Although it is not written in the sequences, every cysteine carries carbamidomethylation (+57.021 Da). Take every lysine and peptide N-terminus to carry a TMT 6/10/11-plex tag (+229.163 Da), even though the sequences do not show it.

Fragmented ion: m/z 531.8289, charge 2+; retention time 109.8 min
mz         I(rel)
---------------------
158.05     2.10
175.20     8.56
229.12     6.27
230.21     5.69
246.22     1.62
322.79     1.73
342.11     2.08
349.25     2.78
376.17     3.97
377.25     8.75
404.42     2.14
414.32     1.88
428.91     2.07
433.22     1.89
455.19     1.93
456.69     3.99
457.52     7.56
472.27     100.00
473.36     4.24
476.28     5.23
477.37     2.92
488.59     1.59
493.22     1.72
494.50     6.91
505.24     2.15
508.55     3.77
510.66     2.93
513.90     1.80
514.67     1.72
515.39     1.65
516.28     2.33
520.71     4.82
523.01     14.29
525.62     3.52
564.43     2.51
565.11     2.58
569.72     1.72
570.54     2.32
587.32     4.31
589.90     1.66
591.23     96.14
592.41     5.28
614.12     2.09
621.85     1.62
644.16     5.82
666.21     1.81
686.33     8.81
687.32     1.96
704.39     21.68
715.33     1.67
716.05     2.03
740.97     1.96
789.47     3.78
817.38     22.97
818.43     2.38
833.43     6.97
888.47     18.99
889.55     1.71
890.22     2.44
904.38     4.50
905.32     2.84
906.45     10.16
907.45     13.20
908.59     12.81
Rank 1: FVDLIAR
Probability: 99%
Also possible: n/a
Modified residues: only the fixed ones | Formula: C47[13C]4H84N11[15N]O12 | Matched intensity: 69% | Bond coverage: 6 of 6 | Protein's organism: Paratrimastix pyriformis | Neutral mass: 1061.643 Da
Ions assigned:
mz,ion
472.27,y(4)+
591.23,b(3)+
817.38,b(5)+
704.39,b(4)+
888.47,b(6)+
523.01,parent-H2O++
686.33,y(6)+ or b(4)-H2O+
377.25,b(1)+
175.20,y(1)+
229.12,y(2)-NH3+
592.41,b(3)+ M+1
476.28,b(2)+
587.32,y(5)+
473.36,y(4)+ M+1
789.47,a(5)+
349.25,a(1)+
818.43,b(5)+ M+1
158.05,y(1)-NH3+
342.11,y(3)-NH3+
889.55,b(6)+ M+1

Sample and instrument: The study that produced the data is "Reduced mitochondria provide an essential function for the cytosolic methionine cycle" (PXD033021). The biological material was derived from Paratrimastix pyriformis. The sample: material: cells; tmt channels: differential centrifugation subcellular fractions (LOPIT). Protease used: trypsin. Spectra were acquired by CID fragmentation; the instrument was Orbitrap Fusion. Fragment masses are of low resolution, good to about 0.5 m/z.